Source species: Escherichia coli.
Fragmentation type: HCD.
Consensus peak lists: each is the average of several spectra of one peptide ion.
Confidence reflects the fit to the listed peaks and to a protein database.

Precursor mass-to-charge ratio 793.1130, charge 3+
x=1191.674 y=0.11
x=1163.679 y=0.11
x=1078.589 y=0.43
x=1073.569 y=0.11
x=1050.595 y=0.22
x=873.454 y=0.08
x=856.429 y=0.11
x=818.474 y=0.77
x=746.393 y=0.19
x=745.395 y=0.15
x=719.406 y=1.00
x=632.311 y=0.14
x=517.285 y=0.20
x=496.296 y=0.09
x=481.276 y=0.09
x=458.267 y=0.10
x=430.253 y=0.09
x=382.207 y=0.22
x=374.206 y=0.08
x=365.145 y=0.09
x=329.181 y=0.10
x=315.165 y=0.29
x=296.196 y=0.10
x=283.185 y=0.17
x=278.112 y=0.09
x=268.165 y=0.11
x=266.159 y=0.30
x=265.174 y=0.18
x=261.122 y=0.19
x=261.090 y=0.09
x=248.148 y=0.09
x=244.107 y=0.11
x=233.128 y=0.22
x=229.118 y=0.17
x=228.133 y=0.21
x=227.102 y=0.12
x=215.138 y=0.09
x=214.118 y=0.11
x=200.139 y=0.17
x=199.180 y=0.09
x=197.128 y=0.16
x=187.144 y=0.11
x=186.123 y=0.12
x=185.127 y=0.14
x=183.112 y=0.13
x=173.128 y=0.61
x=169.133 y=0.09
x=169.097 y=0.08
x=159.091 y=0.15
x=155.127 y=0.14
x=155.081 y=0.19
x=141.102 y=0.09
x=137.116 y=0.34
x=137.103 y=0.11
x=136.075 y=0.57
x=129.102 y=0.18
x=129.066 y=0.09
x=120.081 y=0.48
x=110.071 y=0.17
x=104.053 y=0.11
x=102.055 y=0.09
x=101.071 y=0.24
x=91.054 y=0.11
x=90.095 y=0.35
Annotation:
m/z 719.406: b6
m/z 818.474: b7
m/z 136.075: immonium Y
m/z 120.081: immonium F
m/z 1078.589: b9
m/z 137.116: y1-H2O
m/z 266.159: y2-NH3
m/z 101.071: immonium Q
m/z 1050.595: a9
m/z 233.128: int(PY-CO)
m/z 228.133: int(QV)
m/z 517.285: y4
m/z 261.122: int(PY)
m/z 265.174: y2-H2O
m/z 229.118: int(LD)
m/z 283.185: y2
m/z 200.139: int(QV-CO)
m/z 197.128: int(VP)
m/z 745.395: y6
m/z 155.127: y1
m/z 632.311: y5
m/z 856.429: y7-NH3
m/z 1163.679: a10
m/z 1191.674: b10
m/z 1073.569: y9
m/z 458.267: b8++
m/z 329.181: int(SIQ)
m/z 169.133: int(VP-CO)
m/z 430.253: y3
m/z 873.454: y7
m/z 374.206: int(PYL)
Matches:
1. R(+10)PQVLDVPYLLSIQLDSFQK(+8) - 0.99
Calculated monoisotopic mass: 2376.3172 Da
Source protein: DNA-directed RNA polymerase subunit beta (rpoB, P0A8V2)
Residues: 18-37
Species: Escherichia coli